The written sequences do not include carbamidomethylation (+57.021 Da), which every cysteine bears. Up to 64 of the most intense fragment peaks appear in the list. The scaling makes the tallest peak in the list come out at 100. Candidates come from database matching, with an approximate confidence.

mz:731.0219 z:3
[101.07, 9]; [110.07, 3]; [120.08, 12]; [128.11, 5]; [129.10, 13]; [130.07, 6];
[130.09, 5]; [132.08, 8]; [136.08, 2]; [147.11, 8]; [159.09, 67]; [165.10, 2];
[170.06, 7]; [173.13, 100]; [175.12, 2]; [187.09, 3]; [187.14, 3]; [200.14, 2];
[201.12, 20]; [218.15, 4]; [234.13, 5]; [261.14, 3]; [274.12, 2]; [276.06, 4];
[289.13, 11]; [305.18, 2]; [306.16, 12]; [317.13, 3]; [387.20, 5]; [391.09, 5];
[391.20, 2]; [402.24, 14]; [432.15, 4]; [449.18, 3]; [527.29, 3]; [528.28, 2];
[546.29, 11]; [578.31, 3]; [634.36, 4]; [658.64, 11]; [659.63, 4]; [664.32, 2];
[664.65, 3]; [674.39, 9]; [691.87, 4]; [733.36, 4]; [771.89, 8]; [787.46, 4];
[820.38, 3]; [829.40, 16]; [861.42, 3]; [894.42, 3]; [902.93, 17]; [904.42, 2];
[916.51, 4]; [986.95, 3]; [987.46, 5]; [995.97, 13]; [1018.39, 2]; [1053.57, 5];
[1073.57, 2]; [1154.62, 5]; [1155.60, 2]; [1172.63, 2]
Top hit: TVWFDCDLTHEIKGSPSAK, confident
Modified residues: only the fixed ones
Elemental formula: C97H147N25O31S
Error: +1.1 ppm
Matched intensity: 75%
Bond coverage: 16 of 18
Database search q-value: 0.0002
Source protein: Complement factor H-like (LOC106598656, A0ABM3EHC4)
Precursor neutral mass: 2190.044 Da
Ions assigned:
* 110.07 = imm(H)
* 120.08 = imm(F)
* 129.10 = y1-H2O+
* 130.09 = y1-NH3+
* 147.11 = y1+
* 159.09 = imm(W)
* 173.13 = a2+
* 200.14 = y2-H2O+
* 201.12 = b2+
* 218.15 = y2+
* 276.06 = int DC
* 305.18 = y3+
* 387.20 = b3+
* 391.09 = int DCD
* 402.24 = y4+
* 449.18 = int WFD
* 527.29 = y10++
* 528.28 = y6-H2O+
* 546.29 = y6+
* 634.36 = y12++
* 664.32 = y17+++
* 664.65 = y17+++ M+1
* 674.39 = y7+
* 691.87 = y13++
* 771.89 = y14++
* 787.46 = y8+
* 820.38 = y15-H2O++
* 829.40 = y15++
* 894.42 = y16-NH3++
* 902.93 = y16++
* 916.51 = y9+
* 987.46 = b17++
* 995.97 = y17++
* 1053.57 = y10+
* 1154.62 = y11+

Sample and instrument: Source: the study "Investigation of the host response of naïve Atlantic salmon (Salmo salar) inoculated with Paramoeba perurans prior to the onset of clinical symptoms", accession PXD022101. Source organism: Salmo salar. Conditions of this sample: material: blood serum. Digestion protease: trypsin. Tandem mass spectra were obtained on Q Exactive by means of HCD fragmentation.